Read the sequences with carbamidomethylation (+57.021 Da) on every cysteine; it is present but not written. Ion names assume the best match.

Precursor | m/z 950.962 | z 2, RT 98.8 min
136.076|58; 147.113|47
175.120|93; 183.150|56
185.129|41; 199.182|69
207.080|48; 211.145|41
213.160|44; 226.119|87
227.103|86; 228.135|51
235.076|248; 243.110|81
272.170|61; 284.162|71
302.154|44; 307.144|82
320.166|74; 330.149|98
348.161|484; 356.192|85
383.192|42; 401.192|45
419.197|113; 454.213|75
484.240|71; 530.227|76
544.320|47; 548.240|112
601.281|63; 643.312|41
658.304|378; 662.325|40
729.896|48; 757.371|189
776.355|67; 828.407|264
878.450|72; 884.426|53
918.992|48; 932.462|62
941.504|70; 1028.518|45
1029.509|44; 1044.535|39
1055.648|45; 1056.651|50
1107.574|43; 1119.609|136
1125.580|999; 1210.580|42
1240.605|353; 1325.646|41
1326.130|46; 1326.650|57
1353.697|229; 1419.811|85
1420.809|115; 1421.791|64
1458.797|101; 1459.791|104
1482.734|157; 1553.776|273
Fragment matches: y1 +K at 147.113, y2 +C at 307.144, y3 +F at 454.213, y4 +F at 601.281, y5 +G at 658.304, y6 +V at 757.371, y7 +A at 828.407, y9 +SI at 1028.518, y10 +P at 1125.580, y11 +D at 1240.605, y12 +L at 1353.697, y13 +E at 1482.734, y14 +A at 1553.776, b2 +M(+15.99)S at 235.076, b3 +I at 348.161, b4 +A at 419.197, b5 +E at 548.240, b7 +LD at 776.355, y10-H2O at 1107.574, b3-CH4SO at 284.162, b3-H2O at 330.149, b5-CH4SO at 484.240, b5-H2O at 530.227, b6-H2O at 643.312, a2 at 207.080, a3 at 320.166, internal IA at 185.129, internal AVG at 228.135
Ranking:
1) M(+15.99)SIAELDPSIAVGFFCK (good)
Chemical formula: C85H133N19O26S2
Monoisotopic mass: 1899.9111 Da
Intensity explained: 68%
Backbone bonds with an ion: 14 of 16
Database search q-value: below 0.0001
Source protein: Cysteine protease ATG4B (ATG4B, Q9Y4P1)
Residues: 308-324
Species: Homo sapiens
Neutral mass: 1899.909 Da
Residues the ladder does not order: M1-S2, S9-I10

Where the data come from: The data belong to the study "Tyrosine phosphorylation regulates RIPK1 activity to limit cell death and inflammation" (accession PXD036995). Organism: Homo sapiens. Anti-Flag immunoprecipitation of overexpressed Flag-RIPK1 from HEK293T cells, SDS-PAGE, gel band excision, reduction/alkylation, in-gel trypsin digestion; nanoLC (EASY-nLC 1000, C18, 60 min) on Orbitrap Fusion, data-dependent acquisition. Sample details: strain: HEK293T; material: cells; genotype: overexpression of Flag-tagged human RIPK1; treatment: anti-Flag pull-down of Flag-RIPK1; extract: anti-Flag immunoprecipitate, in-gel tryptic digest. The peptides result from digestion with trypsin. Spectra were recorded on Orbitrap Fusion using HCD fragmentation.